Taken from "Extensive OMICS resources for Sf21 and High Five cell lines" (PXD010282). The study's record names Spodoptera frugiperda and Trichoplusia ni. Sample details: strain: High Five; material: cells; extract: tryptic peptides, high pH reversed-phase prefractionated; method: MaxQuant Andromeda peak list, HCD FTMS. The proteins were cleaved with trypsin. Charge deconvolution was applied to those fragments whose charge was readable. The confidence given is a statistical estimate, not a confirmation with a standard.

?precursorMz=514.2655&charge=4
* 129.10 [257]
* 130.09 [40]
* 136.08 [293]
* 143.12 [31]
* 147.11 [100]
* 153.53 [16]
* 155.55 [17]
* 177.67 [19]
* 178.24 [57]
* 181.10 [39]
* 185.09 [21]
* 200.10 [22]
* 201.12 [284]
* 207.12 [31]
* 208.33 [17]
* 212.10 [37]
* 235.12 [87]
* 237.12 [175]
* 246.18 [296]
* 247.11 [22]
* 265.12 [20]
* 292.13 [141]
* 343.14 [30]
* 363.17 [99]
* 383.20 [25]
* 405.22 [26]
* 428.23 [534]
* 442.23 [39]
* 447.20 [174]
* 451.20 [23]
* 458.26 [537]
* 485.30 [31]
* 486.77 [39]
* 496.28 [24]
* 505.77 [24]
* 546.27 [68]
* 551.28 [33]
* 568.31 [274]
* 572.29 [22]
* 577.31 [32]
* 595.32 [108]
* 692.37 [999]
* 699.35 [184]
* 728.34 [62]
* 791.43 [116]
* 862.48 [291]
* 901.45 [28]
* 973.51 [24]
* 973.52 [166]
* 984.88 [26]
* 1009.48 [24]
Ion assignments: 147.11 (y1); 246.18 (y2); 458.26 (y4); 595.32 (y5); 692.37 (y6); 791.43 (y7); 862.48 (y8); 577.31 (y10++); 568.31 (b5); 699.35 (b6); 901.45 (b8); 129.10 (y1-H2O); 130.09 (y1-NH3); 973.51 (y9-NH3); 486.77 (y9-H2O++); 551.28 (b5-NH3); 442.23 (b8-H2O++); 201.12 (a2); 200.10 (internal-QA); 207.12 (internal-PH-CO); 212.10 (internal-PN); 235.12 (internal-PH); 237.12 (internal-TY-CO); 247.11 (internal-TY-H2O); 265.12 (internal-TY); 292.13 (internal-YQ); 343.14 (internal-PNM); 363.17 (internal-YQA); 405.22 (internal-AVPH); 447.20 (internal-PHPD); 546.27 (internal-PHPDV); 136.08 (imm(Y))
What it could be:
1. DLKPNMTTYQAVPHPDVK, probability 99%
PTMs: none
Explained intensity: 81%
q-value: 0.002
Protein's organism: Trichoplusia ni
Order not shown by the fragments: D1-N5, Y9-Q10, P15-D16